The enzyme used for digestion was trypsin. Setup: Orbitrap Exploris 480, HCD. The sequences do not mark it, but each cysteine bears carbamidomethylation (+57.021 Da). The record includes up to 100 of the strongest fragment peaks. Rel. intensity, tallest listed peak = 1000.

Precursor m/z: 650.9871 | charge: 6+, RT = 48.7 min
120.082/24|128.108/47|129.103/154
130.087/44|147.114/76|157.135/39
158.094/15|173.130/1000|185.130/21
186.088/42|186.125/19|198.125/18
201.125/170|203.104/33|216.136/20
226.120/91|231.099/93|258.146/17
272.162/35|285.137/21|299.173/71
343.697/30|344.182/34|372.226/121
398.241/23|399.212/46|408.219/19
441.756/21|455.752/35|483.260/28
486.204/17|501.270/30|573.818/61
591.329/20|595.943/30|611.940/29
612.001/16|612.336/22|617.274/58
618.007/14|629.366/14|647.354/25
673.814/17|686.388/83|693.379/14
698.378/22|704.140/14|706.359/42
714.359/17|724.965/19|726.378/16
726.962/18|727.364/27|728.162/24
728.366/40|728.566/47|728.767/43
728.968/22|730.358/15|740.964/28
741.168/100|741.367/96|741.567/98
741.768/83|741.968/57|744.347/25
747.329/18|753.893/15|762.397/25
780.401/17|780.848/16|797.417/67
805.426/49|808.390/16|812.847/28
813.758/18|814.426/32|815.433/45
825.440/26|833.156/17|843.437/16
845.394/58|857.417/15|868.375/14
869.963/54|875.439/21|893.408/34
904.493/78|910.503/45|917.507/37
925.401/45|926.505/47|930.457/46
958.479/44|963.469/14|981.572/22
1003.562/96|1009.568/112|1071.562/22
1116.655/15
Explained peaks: 120.08 (imm(F)) | 129.10 (y1-H2O) | 130.09 (y1-NH3) | 147.11 (y1) | 157.14 (internal IA-CO) | 173.13 (a2) | 185.13 (internal IA) | 186.13 (internal GK) | 198.13 (internal PQ-CO) | 201.13 (b2) | 203.10 (internal TE-CO) | 216.14 (internal SK) | 226.12 (internal PQ) | 231.10 (internal TE) | 258.15 (y2-NH3) | 272.16 (b3) | 285.14 (internal HF) | 343.70 (y6^2+) | 372.23 (y3) | 399.21 (y7-H2O^2+) | 408.22 (y7^2+) | 483.26 (y4-H2O) | 486.20 (internal PQME) | 501.27 (y4) | 612.34 (y5-NH3) | 617.27 (y16^3+) | 629.37 (y5) | 686.39 (y6) | 747.33 (y13^2+) | 780.85 (y14-CH4SO^2+) | 797.42 (y7-H2O) | 812.85 (y14^2+) | 815.43 (y7) | 893.41 (y16-CH4SO^2+) | 925.40 (y16^2+) | 930.46 (y8)
Candidates, best first:
1) SIAIMRPNNLVHFTESKLPQMETEGM(ox)DEGKEPQK, 55%
2) SIAIMRPNNLVHFTESKLPQM(ox)ETEGMDEGKEPQK, 35%
Too few site-determining ions to place the modification firmly.